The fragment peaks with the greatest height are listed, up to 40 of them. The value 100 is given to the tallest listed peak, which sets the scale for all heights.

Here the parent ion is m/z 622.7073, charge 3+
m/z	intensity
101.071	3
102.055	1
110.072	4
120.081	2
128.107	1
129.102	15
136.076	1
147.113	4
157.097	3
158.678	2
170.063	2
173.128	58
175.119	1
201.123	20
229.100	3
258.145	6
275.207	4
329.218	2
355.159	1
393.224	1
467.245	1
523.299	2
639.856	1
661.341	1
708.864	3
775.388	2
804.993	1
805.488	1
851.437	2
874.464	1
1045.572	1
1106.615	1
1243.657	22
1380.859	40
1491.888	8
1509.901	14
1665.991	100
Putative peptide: SIYIQSIGDILKFLKK [0.60]
Neutral mass: 1865.100 Da
Matched peaks:
  101.071 Imm-Q
  120.081 Imm-F
  129.102 y_1-H2O
  136.076 Imm-Y
  147.113 y_1
  173.128 a_2
  201.123 b_2
  258.145 int(SIG)
  275.207 y_2
  1665.991 y_14

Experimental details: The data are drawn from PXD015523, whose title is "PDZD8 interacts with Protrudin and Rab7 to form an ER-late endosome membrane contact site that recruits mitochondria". The analysed material came from Homo sapiens. Sample details: strain: HCT116; material: cells; treatment: DSP crosslinking; extract: immunoprecipitation, on-bead tryptic digest. Digestion was done with trypsin. Instrument of acquisition: Q Exactive Plus. The software merged each recognised isotope cluster into one peak at charge 1.